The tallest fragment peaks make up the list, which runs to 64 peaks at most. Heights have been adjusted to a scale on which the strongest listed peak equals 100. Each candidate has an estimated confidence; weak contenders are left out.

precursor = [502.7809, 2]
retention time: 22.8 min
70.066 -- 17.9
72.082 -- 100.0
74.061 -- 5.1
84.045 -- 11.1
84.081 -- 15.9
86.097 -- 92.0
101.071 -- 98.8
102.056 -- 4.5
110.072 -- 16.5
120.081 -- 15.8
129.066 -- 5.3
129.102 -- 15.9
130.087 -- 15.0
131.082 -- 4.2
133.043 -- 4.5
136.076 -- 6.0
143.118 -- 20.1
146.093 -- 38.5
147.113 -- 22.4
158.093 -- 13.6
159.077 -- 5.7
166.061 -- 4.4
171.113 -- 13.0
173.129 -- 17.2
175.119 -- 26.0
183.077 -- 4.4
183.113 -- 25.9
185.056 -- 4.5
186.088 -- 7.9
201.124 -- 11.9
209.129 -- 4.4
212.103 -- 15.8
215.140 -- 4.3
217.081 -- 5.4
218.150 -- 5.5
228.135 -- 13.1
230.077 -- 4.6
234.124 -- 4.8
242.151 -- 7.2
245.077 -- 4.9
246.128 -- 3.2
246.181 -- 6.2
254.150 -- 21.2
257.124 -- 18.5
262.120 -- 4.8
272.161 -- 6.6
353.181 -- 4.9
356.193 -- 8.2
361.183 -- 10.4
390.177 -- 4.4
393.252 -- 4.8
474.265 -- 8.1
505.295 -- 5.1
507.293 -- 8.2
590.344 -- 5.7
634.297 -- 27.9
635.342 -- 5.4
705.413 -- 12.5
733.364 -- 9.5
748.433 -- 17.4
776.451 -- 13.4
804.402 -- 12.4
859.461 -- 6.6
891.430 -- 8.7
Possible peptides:
1. [Carbamidomethyl]-AQLQNFVK, 90%
Formula: C45H73N13O13
Calculated monoisotopic mass: 1003.5451 Da
Mass error: +2.2 ppm
Bond coverage: 6 of 7
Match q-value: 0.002
From protein: Arf-GAP with coiled-coil, ANK repeat and PH domain-containing protein 2 (ACAP2, Q15057)
Location: 107-114
Precursor neutral mass: 1003.547 Da
Residues the ladder does not order: L3-Q4
Fragment annotation:
mz,ion
72.082,Imm-V
84.045,Imm-Q-NH3
84.081,Imm-K-NH3
86.097,Imm-L/I
101.071,a1
120.081,Imm-F
129.066,b1
129.102,y1-H2O
130.087,y1-NH3
147.113,y1
234.124,internal NF-CO
242.151,internal QL
246.181,y2
254.150,y4^2
257.124,b2
262.120,internal NF
353.181,b3-NH3
356.193,internal LQN
390.177,internal QNF
393.252,y3
507.293,y4
748.433,y6
859.461,y7-NH3

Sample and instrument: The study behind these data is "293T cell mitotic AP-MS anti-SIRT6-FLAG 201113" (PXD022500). Origin (species): Homo sapiens. Digestion: trypsin. Setup: Q Exactive HF, HCD.